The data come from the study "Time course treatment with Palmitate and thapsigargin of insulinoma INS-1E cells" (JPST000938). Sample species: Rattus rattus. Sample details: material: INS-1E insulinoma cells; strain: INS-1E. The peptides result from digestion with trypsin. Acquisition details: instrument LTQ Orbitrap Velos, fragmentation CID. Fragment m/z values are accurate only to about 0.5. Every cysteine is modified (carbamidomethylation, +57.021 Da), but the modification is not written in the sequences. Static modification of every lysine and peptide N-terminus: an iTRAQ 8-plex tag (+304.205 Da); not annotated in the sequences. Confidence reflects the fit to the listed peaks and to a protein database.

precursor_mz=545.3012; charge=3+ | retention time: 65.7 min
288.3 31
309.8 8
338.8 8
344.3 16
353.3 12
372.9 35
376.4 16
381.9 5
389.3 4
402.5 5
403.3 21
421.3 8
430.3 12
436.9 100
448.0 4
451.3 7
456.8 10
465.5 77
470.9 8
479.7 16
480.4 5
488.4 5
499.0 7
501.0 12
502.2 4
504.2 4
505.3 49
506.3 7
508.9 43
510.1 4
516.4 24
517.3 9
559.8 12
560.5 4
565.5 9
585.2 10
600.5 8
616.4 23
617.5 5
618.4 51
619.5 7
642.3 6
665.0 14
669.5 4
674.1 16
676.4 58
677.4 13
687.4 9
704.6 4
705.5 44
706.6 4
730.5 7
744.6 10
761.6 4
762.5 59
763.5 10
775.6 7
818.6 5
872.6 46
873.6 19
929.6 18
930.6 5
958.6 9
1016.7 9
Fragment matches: 288.3: y2+ +LR, 403.3: y3+ +D, 516.4: y4+ +L, 676.4: y5+ +C, 338.8: y5++, 775.6: y6+ +V, 872.6: y7+ +P, 436.9: y7++, 929.6: y8+ +G, 465.5: y8++, 1016.7: y9+ +S, 508.9: y9++, 565.5: y10++ +L, 376.4: b1+ +A, 505.3: b2+ +E, 618.4: b3+ +L, 309.8: b3++, 705.5: b4+ +S, 762.5: b5+ +G, 430.3: b6++ +P, 958.6: b7+ +V, 479.7: b7++, 559.8: b8++ +C, 616.4: b9++ +L, 674.1: b10++ +D, 730.5: b11++ +L, 600.5: b3-H2O+, 687.4: b4-H2O+, 744.6: b5-H2O+, 421.3: b6-H2O++, 470.9: b7-H2O++, 665.0: b10-H2O++, 506.3: b2+ isotope, 517.3: y4+ isotope, 619.5: b3+ isotope, 677.4: y5+ isotope, 706.6: b4+ isotope, 763.5: b5+ isotope, 873.6: y7+ isotope, 930.6: y8+ isotope
Best hit: AELSGPVCLDLR (secure)
Modifications: only the fixed ones
Elemental formula: C63[13C]7H120N19[15N]O22S
Calculated monoisotopic mass: 1632.8812 Da
Explained intensity: 83%
Backbone bonds with an ion: 11 of 11
Observed mass: 1632.882 Da